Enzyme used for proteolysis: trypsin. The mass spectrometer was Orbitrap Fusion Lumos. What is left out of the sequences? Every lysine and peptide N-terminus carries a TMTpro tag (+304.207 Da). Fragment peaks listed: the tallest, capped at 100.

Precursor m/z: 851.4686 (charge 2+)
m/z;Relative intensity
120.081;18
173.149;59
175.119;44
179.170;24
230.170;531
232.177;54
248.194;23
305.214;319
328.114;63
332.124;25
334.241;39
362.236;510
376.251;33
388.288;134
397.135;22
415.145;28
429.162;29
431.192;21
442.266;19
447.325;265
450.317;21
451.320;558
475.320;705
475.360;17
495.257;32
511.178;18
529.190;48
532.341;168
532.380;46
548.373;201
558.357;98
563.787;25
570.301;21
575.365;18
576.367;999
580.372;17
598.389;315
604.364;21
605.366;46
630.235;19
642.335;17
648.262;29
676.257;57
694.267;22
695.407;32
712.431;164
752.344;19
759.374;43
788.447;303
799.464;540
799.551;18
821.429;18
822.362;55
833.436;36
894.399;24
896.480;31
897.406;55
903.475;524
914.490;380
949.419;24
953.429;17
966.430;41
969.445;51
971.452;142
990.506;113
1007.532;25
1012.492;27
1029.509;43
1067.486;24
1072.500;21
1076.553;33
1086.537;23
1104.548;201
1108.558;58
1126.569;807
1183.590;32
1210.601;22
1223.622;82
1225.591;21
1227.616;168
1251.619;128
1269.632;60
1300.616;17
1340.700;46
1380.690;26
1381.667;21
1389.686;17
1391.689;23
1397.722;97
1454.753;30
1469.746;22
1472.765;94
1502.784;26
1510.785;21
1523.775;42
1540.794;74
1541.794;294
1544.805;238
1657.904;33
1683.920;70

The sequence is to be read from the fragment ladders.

For precursor m/z 851.4686 and charge 2+: neutral mass 1700.923 Da.

The y ladder begins at 19.018 (water plus a proton) and is read from the C-terminus:
y1 451.320: +432.302 = K(+304.21)
y2 598.389: +147.069 = F
y3 712.431: +114.042 = N
y4 799.464: +87.033 = S
y5 914.490: +115.026 = D
y6 1029.509: +115.019 = D
y7 1126.569: +97.060 = P
y8 1227.616: +101.047 = T
y9 1340.700: +113.084 = L/I
Difference between MH+ and the last y ion: 361.23 = G with the terminal +304.21

For the b series, read from the N-terminus and start from a proton (1.007):
b1 362.236: +361.229 = G with the terminal +304.21
b2 475.320: +113.084 = L/I
b3 576.367: +101.047 = T
b5 788.447: +212.080 = possibly D + P (order not shown)
b6 903.475: +115.028 = D
b7 990.506: +87.031 = S
b8 1104.548: +114.042 = N
b9 1251.619: +147.071 = F
Step from the final b ion to the whole peptide (MH+ - H2O): 432.30 = K(+304.21)

GLTPDDSNFK matches; calculated mass 1700.923 Da. The mass differences alone cannot distinguish L from I.

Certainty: confident, 99%
Peak labels:
- imm F, 120.081
- intact tag, 305.214
- PDD internal, 328.114
- a1, 334.241
- b1, 362.236
- PDDS internal, 415.145
- TPDD internal, 429.162
- a2, 447.325
- y1, 451.320
- b2, 475.320
- PDDSN internal, 529.190
- a3, 548.373
- b3-H2O, 558.357
- y7^2, 563.787
- b3, 576.367
- y2, 598.389
- PDDSNF internal, 676.257
- y3-NH3, 695.407
- y3, 712.431
- b5, 788.447
- y4, 799.464
- y5-H2O, 896.480
- b6, 903.475
- y5, 914.490
- b7, 990.506
- y6-NH3, 1012.492
- y6, 1029.509
- a8, 1076.553
- b8-H2O, 1086.537
- b8, 1104.548
- y7-H2O, 1108.558
- y7, 1126.569
- y8-NH3, 1210.601
- a9, 1223.622
- y8, 1227.616
- b9, 1251.619
- y9, 1340.700